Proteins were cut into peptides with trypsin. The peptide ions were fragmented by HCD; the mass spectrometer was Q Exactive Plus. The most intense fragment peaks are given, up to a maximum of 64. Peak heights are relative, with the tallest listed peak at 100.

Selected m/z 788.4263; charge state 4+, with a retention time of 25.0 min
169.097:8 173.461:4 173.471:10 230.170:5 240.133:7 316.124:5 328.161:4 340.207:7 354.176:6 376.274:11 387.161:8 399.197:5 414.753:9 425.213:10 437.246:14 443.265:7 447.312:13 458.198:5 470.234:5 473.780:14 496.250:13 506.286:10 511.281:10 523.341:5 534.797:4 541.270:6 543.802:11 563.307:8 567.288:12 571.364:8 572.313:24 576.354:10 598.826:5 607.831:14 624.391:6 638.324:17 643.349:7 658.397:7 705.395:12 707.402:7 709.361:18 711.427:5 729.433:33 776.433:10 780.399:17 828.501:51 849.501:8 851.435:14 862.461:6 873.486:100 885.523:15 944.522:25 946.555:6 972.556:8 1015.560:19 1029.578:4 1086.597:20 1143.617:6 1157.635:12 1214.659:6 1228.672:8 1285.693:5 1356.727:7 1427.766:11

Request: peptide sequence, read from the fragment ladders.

The precursor ion at m/z 788.4263 carries charge 4+, so its neutral mass is 3149.676 Da.

Reading from the C-terminal end, the y series starts at water plus a proton (19.018):
y1 376.274: +357.256 = K(+229.16)
y2 447.312: +71.038 = A
y3 576.354: +129.042 = E
y4 705.395: +129.041 = E
y5 776.433: +71.038 = A
y6 873.486: +97.053 = P
y7 944.522: +71.036 = A
y8 1015.560: +71.038 = A
y10 1157.635: +142.075 = tentatively A + A
y11 1228.672: +71.037 = A
Subtracting the last y ion from MH+: 1922.01 = residues left unassigned

In the b series, reading runs from the N-terminus and begins at a proton (1.007):
b? 571.364: +570.357 = residues left unassigned
b? 658.397: +87.033 = S
b? 729.433: +71.036 = A
b? 828.501: +99.068 = V
b? 885.523: +57.022 = G
b? 972.556: +87.033 = S
b? 1029.578: +57.022 = G
b? 1086.597: +57.019 = G
b? 1143.617: +57.020 = G
b? 1214.659: +71.042 = A
b? 1285.693: +71.034 = A
b? 1356.727: +71.034 = A
b? 1427.766: +71.039 = A

The complement of y 1228.672 lies 495.25 from b 1427.766: residues left unassigned

From these steps alone: <570.357>SAVGSGGGAAAA<495.25>A<142.075>AAPAEEAK[+229.1629].

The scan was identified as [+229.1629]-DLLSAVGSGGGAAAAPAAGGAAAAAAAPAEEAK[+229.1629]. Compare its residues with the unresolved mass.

[+229.1629]-DLL weighs 570.358, for the gap of 570.357.
PAAGGAA weighs 495.244, for the gap of 495.25.
AA weighs 142.074, for the gap of 142.075.
Calculated mass 3149.672 Da; observed 3149.676 Da.

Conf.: 99%
Assigned peaks: 169.097: internal-AP | 230.170: tag ion | 240.133: internal-AAP | 354.176: internal-PAAGG | 376.274: y1 | 425.213: internal-PAAGGA | 437.246: y6^2+ | 447.312: y2 | 534.797: y9-18^2+ | 543.802: y9^2+ | 571.364: b3 | 576.354: y3 | 658.397: b4 | 705.395: y4 | 711.427: b5-18 | 729.433: b5 | 776.433: y5 | 828.501: b6 | 862.461: y18^2+ | 873.486: y6 | 885.523: b7 | 944.522: y7 | 972.556: b8 | 1015.560: y8 | 1029.578: b9 | 1086.597: b10 | 1143.617: b11 | 1157.635: y10 | 1214.659: b12 | 1228.672: y11 | 1285.693: b13 | 1356.727: b14 | 1427.766: b15